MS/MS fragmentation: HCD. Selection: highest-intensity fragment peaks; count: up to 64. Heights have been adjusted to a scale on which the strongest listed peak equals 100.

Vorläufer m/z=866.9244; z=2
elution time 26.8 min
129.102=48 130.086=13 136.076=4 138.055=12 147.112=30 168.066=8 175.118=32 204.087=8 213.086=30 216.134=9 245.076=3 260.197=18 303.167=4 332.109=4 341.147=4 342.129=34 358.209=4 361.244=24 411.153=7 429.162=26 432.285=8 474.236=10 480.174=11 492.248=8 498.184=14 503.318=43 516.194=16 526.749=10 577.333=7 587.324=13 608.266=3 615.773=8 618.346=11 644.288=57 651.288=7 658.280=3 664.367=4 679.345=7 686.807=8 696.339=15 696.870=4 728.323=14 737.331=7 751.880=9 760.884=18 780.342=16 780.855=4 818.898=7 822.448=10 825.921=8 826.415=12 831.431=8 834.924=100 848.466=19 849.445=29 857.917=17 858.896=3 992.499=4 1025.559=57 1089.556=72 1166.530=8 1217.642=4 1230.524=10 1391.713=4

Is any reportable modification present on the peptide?
Yes. Reportable: oxidation on M9.

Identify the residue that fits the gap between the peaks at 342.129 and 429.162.
The peaks are 87.033 apart, matching serine (S) with residue mass 87.032.

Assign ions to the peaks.
y(1): 147.112
y(2): 260.197
y(3): 361.244
y(4): 432.285
y(5): 503.318
y(6): 618.346
y(9): 992.499
y(10): 1089.556
y(11): 1217.642
y(13): 1391.713
y(14)^2+: 760.884
b(2): 213.086
b(3): 342.129
b(4): 429.162
b(5): 516.194
b(6): 644.288
b(11): 1230.524
b(11)^2+: 615.773
b(12)^2+: 651.288
b(13)^2+: 686.807
b(14)^2+: 737.331
y(1)-H2O: 129.102
y(1)-NH3: 130.086
y(10)-CH4SO: 1025.559
y(14)-H2O^2+: 751.880
b(4)-H2O: 411.153
b(5)-H2O: 498.184
b(11)-CH4SO: 1166.530
b(14)-H2O^2+: 728.323
parent-CH4SO^2+: 834.924
parent-H2O^2+: 857.917
int SK: 216.134
int DE: 245.076
int SSK: 303.167
int DES: 332.109

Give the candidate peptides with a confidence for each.
PDESSKPNM(+15.99)IDAATLK [99%]

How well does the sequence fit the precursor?
Theoretical m/z = 866.9247, thus error = -0.4 ppm.

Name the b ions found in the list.
b2, b3, b4, b5, b6, b11, b12, b13 and b14.

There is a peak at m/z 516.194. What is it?
The peak at m/z 516.194 is the ion b(5), which here means the first 5 residues (PDESS), charge 1+.

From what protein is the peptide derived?
Fibrinogen gamma chain (FGG, P02679), residues 96 to 111.